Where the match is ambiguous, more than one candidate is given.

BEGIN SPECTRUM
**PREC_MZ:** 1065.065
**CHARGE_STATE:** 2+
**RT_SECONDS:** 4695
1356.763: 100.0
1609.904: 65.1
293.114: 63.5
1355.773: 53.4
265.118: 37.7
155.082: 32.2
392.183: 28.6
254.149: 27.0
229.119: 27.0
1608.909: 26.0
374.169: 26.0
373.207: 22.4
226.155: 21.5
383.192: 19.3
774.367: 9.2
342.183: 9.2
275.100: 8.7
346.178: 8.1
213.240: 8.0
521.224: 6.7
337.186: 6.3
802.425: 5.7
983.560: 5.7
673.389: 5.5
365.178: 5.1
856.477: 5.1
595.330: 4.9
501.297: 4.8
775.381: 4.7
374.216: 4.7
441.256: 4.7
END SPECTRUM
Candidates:
  EYVEPGVPMLVLETAKPEK - 0.90
Molecular formula: C97H157N21O30S
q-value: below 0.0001
Measured neutral mass: 2128.115 Da
Marked peaks:
- 155.082: internal-PG
- 226.155: internal-KP
- 229.119: internal-VE
- 254.149: internal-PGV
- 265.118: a2+
- 275.100: b2-H2O+
- 293.114: b2+
- 342.183: internal-PML
- 373.207: y3+
- 374.169: b3-H2O+
- 383.192: internal-VEPG
- 392.183: b3+
- 441.256: internal-VPML
- 501.297: y4+
- 521.224: b4+
- 595.330: internal-PGVPML
- 673.389: y6+
- 774.367: b7+
- 802.425: y7+
- 1355.773: y12+
- 1608.909: y15+

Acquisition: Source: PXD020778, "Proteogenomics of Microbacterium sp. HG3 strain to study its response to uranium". Sample species: Microbacterium sp. Sample conditions: strain: HG3. Digestion protease: trypsin. Acquired on Q Exactive HF.